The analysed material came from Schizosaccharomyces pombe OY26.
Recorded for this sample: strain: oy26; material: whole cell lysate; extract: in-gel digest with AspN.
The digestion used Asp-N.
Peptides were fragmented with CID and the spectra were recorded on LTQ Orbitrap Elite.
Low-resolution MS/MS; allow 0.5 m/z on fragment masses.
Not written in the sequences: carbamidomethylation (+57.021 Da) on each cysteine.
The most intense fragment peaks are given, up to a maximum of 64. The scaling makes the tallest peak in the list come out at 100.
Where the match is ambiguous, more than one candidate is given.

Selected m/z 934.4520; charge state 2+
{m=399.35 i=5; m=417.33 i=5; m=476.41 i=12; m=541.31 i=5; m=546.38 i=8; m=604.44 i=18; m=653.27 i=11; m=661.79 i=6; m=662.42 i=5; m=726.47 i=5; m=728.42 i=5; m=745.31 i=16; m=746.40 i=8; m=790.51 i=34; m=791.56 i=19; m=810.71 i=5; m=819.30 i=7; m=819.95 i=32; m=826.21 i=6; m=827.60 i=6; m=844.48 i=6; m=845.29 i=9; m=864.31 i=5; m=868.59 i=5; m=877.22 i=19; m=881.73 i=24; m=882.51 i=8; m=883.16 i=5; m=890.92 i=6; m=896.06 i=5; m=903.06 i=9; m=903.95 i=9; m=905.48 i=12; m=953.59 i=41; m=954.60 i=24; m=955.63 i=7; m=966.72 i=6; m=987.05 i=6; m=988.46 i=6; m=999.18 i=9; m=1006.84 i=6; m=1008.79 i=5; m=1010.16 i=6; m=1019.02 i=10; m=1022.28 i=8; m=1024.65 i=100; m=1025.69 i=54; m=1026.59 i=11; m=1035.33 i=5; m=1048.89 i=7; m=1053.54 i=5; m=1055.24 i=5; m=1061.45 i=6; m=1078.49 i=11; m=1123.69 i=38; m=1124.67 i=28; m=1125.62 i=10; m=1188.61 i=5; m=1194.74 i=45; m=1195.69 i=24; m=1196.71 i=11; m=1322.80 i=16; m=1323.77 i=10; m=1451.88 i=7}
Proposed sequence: DDWEQAVAYWKTLRS
Confidence: 99%
Other contenders: none close
Modified residues: none
Formula: C85H122N22O26
Precursor mass error: -0.3 ppm
Bonds covered: 10 of 14
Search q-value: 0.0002
Taxon: Schizosaccharomyces pombe
Precursor neutral mass: 1866.889 Da
Order not fixed by the main ion series: D2-W3, T12-S15
Assignments: 417.33 = b(3), 476.41 = y(4), 546.38 = b(4), 604.44 = y(5), 726.47 = y(12)²⁺, 728.42 = b(6)-NH3, 745.31 = b(6), 746.40 = b(6) M+1, 790.51 = y(6), 791.56 = y(6) M+1, 844.48 = b(7), 877.22 = y(14)²⁺, 953.59 = y(7), 954.60 = y(7) M+1, 1024.65 = y(8), 1025.69 = y(8) M+1, 1061.45 = b(9)-NH3, 1078.49 = b(9), 1123.69 = y(9), 1124.67 = y(9) M+1, 1194.74 = y(10), 1195.69 = y(10) M+1, 1322.80 = y(11), 1323.77 = y(11) M+1, 1451.88 = y(12)